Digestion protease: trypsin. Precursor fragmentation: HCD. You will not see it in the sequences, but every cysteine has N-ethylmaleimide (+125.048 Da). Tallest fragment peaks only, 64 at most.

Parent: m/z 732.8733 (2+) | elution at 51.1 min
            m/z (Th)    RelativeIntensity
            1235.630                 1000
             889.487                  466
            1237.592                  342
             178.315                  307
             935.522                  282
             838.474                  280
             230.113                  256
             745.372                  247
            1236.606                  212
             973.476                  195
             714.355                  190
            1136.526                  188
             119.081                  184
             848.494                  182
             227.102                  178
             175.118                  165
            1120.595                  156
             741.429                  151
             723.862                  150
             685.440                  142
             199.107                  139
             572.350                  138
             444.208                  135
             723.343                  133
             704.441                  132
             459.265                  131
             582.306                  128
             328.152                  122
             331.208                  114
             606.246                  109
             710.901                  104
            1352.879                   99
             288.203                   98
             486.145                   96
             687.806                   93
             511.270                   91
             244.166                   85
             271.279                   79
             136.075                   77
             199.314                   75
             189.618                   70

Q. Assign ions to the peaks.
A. 175.12 (y1 +R), 331.21 (y3 +GV), 459.27 (y4 +Q), 572.35 (y5 +L), 685.44 (y6 +I), 848.49 (y7 +Y), 935.52 (y8 +S), 1120.60 (y10 +GQ), 1235.63 (y11 +D), 230.11 (b2 +TQ), 723.86 (precursor-H2O++), 136.08 (imm Y)

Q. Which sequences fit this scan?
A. TQDGQSYILQGVR, high

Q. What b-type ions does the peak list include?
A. b2.